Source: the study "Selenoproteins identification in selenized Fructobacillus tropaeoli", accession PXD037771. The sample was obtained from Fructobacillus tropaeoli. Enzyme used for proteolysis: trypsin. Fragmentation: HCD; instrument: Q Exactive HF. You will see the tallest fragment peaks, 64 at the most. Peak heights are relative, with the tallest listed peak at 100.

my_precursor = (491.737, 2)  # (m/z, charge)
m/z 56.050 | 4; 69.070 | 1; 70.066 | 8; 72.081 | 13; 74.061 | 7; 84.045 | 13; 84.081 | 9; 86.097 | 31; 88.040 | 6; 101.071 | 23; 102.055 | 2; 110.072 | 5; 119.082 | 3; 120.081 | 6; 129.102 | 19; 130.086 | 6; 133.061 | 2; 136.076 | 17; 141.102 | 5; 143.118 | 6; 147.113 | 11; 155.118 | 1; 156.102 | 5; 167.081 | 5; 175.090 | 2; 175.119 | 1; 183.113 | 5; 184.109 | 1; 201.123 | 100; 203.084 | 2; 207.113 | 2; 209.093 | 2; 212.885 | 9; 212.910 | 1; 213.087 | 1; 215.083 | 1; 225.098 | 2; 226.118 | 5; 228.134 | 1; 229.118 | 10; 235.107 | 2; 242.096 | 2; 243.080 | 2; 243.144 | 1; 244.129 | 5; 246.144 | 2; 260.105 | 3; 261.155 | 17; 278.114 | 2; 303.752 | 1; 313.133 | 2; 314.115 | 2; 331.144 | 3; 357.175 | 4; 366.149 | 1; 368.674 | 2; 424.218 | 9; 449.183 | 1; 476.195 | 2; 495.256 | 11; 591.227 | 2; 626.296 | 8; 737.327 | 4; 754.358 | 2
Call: DIQMAYNK
Match probability: 0.99
Other contenders: nothing close
Mods: none
Molecular formula: C42H67N11O14S
Share of listed intensity explained: 72%
Cleavages seen: 6 of 7
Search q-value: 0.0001
Taxon: Fructobacillus tropaeoli
Assignments:
mz,ion
84.045,imm(Q-NH3)
84.081,imm(K-NH3)
86.097,imm(L/I)
88.040,a1
101.071,imm(Q)
129.102,y1-H2O
130.086,y1-NH3
136.076,imm(Y)
147.113,y1
175.090,internal MA-CO
201.123,a2
203.084,internal MA
207.113,internal AY-CO
229.118,b2
235.107,internal AY
243.144,y2-H2O
244.129,y2-NH3
260.105,internal QM
261.155,y2
278.114,internal YN
331.144,internal QMA
357.175,b3
366.149,internal MAY
424.218,y3
495.256,y4
626.296,y5
737.327,y6-NH3
754.358,y6